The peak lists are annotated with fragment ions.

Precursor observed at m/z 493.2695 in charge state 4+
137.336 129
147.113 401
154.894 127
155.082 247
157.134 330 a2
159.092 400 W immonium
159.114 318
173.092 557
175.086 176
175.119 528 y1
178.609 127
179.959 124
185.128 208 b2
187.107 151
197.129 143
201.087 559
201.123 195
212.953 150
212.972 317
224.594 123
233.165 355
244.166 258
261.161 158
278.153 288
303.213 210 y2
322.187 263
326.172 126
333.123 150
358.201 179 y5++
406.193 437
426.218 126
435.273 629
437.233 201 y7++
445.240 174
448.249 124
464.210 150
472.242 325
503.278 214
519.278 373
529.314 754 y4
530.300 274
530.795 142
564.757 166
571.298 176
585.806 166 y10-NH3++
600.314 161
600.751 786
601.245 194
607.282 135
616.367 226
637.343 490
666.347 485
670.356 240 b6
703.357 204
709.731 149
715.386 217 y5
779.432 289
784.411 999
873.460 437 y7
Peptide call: LAEWVAIQSVSAWPEKR
Estimated confidence: 0.90
Alternative assignments: -
Formula: C91H140N24O25
Share of listed intensity explained: 23%
Bond coverage: 7 of 16
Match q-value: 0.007
Protein's organism: Bos taurus
Residues the ladder does not order: L1-A2, E3-A6, I7-V10, S11-A12, P14-E15

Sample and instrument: In terms of species, the sample is from Bos taurus. Sample details: strain: German Holstein; material: kidney cortex and medulla; medium: total mixed ration, 15% crude protein. The enzyme used for digestion was trypsin. Run on Q Exactive HF.